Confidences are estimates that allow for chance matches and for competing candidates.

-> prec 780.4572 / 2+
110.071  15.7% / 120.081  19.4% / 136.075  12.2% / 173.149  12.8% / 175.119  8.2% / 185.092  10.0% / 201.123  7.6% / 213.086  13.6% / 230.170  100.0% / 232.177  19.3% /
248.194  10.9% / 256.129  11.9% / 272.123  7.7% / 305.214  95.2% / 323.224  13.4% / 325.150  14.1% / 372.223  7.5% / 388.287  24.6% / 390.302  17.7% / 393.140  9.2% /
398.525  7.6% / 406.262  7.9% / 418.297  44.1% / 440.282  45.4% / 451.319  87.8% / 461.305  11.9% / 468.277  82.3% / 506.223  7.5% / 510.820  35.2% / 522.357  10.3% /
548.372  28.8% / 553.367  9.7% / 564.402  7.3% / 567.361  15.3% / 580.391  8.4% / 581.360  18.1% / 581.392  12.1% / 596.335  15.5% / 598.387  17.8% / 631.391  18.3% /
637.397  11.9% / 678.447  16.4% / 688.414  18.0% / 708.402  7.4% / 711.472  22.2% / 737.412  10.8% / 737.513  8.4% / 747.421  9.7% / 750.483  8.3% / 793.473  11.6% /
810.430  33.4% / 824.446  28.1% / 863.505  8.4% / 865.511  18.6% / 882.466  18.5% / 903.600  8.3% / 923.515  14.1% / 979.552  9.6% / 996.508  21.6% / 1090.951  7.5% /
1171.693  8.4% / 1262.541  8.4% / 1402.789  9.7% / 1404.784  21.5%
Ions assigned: 451.319 is y1+ +K[TMTpro]; 637.397 is y2+ +W; 750.483 is y3+ +L; 865.511 is y4+ +D; 979.552 is y5+ +N; 418.297 is b1+ +[TMTpro]-L; 581.360 is b2+ +Y; 810.430 is b4+ +ND; 923.515 is b5+ +L; 390.302 is a1+; 553.367 is a2+; 393.140 is int. YND; 506.223 is int. YNDL; 136.075 is immonium Y; 305.214 is intact tag
Proposed peptides: {"[TMTpro]-LYNDLWK[TMTpro]": 0.99}
Modifications: a TMTpro tag on the N-terminus and a TMTpro tag on K7; Calculated monoisotopic mass: 1558.9005 Da; Share of listed intensity explained: 31%; Cleavages seen: 6 of 6; Source protein: Conserved oligomeric Golgi complex subunit 5 (Cog5, Q8C0L8); Measured neutral mass: 1558.900 Da; Stretches of unproven order: none

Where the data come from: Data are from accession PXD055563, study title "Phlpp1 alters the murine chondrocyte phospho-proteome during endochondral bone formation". The biological material was derived from Mus musculus. Recorded for this sample: material: chondrocytes; extract: total protein (unenriched); fraction: 04. Proteolysis was carried out with trypsin. MS used: Orbitrap Fusion Lumos.